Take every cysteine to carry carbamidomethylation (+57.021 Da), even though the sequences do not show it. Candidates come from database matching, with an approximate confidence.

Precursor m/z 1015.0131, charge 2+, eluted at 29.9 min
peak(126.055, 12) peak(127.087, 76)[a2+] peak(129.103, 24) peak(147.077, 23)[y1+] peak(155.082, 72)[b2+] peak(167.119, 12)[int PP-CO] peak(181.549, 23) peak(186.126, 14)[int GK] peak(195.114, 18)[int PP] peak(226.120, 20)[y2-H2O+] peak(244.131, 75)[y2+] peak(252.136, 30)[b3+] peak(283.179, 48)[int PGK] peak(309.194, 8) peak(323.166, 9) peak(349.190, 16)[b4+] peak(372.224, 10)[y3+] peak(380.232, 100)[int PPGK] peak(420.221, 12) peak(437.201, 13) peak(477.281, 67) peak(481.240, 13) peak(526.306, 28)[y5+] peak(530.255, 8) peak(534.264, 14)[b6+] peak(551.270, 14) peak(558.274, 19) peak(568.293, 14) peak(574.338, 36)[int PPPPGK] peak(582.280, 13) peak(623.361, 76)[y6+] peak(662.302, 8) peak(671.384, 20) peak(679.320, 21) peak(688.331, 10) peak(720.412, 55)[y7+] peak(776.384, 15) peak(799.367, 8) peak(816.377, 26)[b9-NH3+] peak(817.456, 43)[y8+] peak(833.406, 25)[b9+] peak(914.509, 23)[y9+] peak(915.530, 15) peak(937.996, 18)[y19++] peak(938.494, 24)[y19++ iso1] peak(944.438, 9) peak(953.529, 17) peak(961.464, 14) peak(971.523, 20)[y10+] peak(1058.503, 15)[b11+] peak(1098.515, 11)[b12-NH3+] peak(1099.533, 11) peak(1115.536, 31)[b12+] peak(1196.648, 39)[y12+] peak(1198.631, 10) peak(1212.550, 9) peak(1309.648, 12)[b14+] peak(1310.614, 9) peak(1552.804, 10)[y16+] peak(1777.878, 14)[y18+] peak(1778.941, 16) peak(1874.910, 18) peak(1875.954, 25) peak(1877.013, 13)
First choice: GPPPQGGNQPQGPPPPPGKPQ (0.99)
Theoretical neutral mass: 2028.0177 Da | Error: -3.0 ppm | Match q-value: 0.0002 | Measured neutral mass: 2028.012 Da | Residues the ladder does not order: G1-P2, G7-Q9, P10-Q11, P17-G18

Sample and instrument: The specimen is from Homo sapiens. Which protease was used? None; the peptides were measured undigested. Spectra from Orbitrap Eclipse, fragmentation method HCD.